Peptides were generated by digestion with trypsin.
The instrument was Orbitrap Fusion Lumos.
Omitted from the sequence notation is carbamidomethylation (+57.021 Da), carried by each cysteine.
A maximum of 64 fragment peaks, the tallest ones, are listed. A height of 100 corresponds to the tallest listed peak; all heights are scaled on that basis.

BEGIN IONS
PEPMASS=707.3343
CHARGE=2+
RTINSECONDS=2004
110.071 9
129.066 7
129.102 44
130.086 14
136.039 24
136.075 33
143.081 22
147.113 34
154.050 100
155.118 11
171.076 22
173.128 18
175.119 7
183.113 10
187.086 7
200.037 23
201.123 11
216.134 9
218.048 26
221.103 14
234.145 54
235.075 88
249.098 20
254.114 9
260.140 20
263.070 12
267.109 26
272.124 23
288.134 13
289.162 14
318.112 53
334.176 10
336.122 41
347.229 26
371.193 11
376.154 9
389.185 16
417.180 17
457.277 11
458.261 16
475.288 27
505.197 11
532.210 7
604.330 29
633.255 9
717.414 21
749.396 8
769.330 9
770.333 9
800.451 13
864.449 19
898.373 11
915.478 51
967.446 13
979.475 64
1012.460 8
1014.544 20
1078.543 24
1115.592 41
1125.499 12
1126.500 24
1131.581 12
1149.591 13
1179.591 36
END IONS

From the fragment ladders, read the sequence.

Neutral mass 1412.654 Da (precursor m/z 707.3343, 2+).

Starting from water plus a proton (19.018), the y series reads from the C-terminus:
y1 147.113: +128.095 = K
y2 234.145: +87.032 = S
y3 347.229: +113.084 = L/I
y4 475.288: +128.059 = Q
y5 604.330: +129.042 = E
y6 717.414: +113.084 = L/I
y7 864.449: +147.035 = M(+15.99)
y8 979.475: +115.026 = D
y9 1078.543: +99.068 = V
y10 1179.591: +101.048 = T
From the end of the y ladder to the whole peptide (MH+): 234.07 = maybe M(+15.99) + S; order not shown

b series, read from the N-terminus, beginning at a proton (1.007):
b2 235.075: +234.068 = maybe M(+15.99) + S; order not shown
b3 336.122: +101.047 = T

Result: {234.068}TVDM[+15.9949]LEQLSK, incomplete where a mass is shown. Any L could be I.

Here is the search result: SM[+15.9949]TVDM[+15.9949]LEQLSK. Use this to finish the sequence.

SM[+15.9949] accounts for the 234.068 gap (calc. 234.067).
Peptide mass: 1412.653 Da (calculated).

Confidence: 99%
Assigned peaks: y1 +K (147.113) | y2 +S (234.145) | y3 +L (347.229) | y4 +Q (475.288) | y5 +E (604.330) | y6 +L (717.414) | y7 +M[+15.9949] (864.449) | y8 +D (979.475) | y9 +V (1078.543) | y10 +T (1179.591) | b2 +SM[+15.9949] (235.075) | b3 +T (336.122) | y1-H2O (129.102) | y1-NH3 (130.086) | y2-H2O (216.134) | y4-H2O (457.277) | y4-NH3 (458.261) | y7-CH4SO (800.451) | y8-CH4SO (915.478) | y9-CH4SO (1014.544) | y10-CH4SO (1115.592) | b2-CH4SO (171.076) | b3-CH4SO (272.124) | b3-H2O (318.112) | b4-CH4SO (371.193) | b4-H2O (417.180) | b5-H2O (532.210) | b6-CH4SO (633.255) | internal-TV-CO (173.128) | internal-TV-H2O (183.113) | internal-TV (201.123) | internal-DM[+15.9949] (263.070) | internal-DM[+15.9949]L (376.154) | internal-DM[+15.9949]LE (505.197)